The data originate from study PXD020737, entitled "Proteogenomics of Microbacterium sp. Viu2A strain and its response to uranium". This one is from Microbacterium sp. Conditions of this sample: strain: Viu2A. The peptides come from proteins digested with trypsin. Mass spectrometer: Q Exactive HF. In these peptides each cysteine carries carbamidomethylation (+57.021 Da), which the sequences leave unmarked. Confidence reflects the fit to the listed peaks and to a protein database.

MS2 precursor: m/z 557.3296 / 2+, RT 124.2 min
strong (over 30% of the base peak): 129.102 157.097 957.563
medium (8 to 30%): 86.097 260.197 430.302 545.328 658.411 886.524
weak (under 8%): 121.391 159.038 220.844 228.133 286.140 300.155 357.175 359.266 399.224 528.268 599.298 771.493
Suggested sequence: GVADLLDAVLK 99%
Elemental formula: C50H88N12O16 | Monoisotopic mass: 1112.6441 Da | Precursor error: +0.5 ppm | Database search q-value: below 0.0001 | Protein: GTPase Der (der, A0A4Y4BCM1) | Position in protein: 213-223 | Residues the ladder does not order: G1-V2, L10-K11
Assignments:
immonium L/I: 86.097
a2: 129.102
b2: 157.097
b3: 228.133
y2: 260.197
int VAD: 286.140
int ADL: 300.155
y3: 359.266
int VADL: 399.224
y4: 430.302
y5: 545.328
y6: 658.411
y7: 771.493
y8: 886.524
y9: 957.563